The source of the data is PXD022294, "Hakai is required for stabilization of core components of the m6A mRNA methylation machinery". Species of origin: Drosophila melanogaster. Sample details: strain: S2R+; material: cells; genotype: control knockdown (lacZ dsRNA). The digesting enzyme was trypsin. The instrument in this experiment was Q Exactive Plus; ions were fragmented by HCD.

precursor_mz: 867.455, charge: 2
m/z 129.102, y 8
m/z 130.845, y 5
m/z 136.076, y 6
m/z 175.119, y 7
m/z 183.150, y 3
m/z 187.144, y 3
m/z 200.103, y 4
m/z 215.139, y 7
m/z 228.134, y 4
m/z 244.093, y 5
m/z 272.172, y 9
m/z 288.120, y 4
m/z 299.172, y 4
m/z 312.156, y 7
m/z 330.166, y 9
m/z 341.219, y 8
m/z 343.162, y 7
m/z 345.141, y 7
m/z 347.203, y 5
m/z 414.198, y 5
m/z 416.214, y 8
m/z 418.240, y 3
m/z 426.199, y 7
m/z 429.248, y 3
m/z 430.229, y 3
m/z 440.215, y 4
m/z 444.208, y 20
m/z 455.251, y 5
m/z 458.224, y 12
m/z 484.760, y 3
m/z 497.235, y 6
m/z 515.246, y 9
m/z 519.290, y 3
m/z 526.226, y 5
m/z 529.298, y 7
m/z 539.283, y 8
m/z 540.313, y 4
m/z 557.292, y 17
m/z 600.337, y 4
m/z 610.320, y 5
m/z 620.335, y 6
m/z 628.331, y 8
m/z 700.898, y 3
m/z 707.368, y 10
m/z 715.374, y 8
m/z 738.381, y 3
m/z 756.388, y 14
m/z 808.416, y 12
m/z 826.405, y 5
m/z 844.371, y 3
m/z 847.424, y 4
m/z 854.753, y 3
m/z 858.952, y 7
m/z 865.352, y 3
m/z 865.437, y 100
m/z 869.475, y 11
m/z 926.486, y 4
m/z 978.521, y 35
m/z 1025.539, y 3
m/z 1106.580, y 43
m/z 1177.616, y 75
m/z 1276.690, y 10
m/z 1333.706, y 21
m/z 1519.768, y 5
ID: ITDAGVAQIGTSTTATAR
Confidence in the match: almost certain
Modifications: none
Formula: C71H124N22O28
Share of listed intensity explained: 78%
Identified fragments: 175.119 (y1), 187.144 (a2), 200.103 (internal AQ), 215.139 (b2), 228.134 (internal AGV), 244.093 (internal DAG), 288.120 (internal TDA), 299.172 (internal VAQ), 312.156 (b3-H2O), 330.166 (b3), 343.162 (internal DAGV), 345.141 (internal TDAG), 347.203 (y3), 418.240 (y4), 430.229 (a5), 440.215 (b5-H2O), 458.224 (b5), 519.290 (y5), 529.298 (a6), 539.283 (b6-H2O), 557.292 (b6), 600.337 (a7), 610.320 (b7-H2O), 620.335 (y6), 628.331 (b7), 707.368 (y7), 738.381 (b8-H2O), 756.388 (b8), 808.416 (y8), 847.424 (y9-H2O), 865.437 (y9), 869.475 (b9), 926.486 (b10), 978.521 (y10), 1106.580 (y11), 1177.616 (y12), 1276.690 (y13), 1333.706 (y14), 1519.768 (y16)